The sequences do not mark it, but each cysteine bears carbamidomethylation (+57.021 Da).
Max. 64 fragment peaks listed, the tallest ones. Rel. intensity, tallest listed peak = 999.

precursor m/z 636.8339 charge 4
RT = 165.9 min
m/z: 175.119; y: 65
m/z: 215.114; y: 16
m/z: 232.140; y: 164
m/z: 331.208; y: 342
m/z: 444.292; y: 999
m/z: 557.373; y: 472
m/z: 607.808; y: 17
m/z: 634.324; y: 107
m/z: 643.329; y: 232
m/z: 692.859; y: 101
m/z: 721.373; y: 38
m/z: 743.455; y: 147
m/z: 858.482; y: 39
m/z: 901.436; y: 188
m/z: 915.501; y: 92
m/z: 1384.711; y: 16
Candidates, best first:
* VGSLKNHTEFTAVGSTGDWILVGR, probability 0.99
Mods: none
Chemical formula: C113H178N32O35
Monoisotopic mass: 2543.3132 Da
Mass error: -2.6 ppm
Intensity explained: 100%
Bond coverage: 12 of 23
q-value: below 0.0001
Protein match: SH3b domain-containing protein (PP_1245, Q88NG4)
Neutral mass: 2543.306 Da
Ions assigned:
- 175.119: y1
- 215.114: y2-NH3
- 232.140: y2
- 331.208: y3
- 444.292: y4
- 557.373: y5
- 607.808: b11²⁺
- 634.324: b12-H2O²⁺
- 643.329: b12²⁺
- 692.859: b13²⁺
- 721.373: b14²⁺
- 743.455: y6
- 858.482: y7
- 901.436: b18²⁺
- 915.501: y8
- 1384.711: b13

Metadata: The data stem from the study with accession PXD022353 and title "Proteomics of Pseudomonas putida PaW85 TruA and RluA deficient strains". The sample is from Pseudomonas putida KT2440. Sample conditions: strain: PaW85 (KT2440 isogenic); material: whole cells; genotype: wild type; medium: M9 glucose + casamino acids; time: mid-log phase. Enzyme used for proteolysis: trypsin. The mass spectrometer used for acquisition was LTQ Orbitrap XL.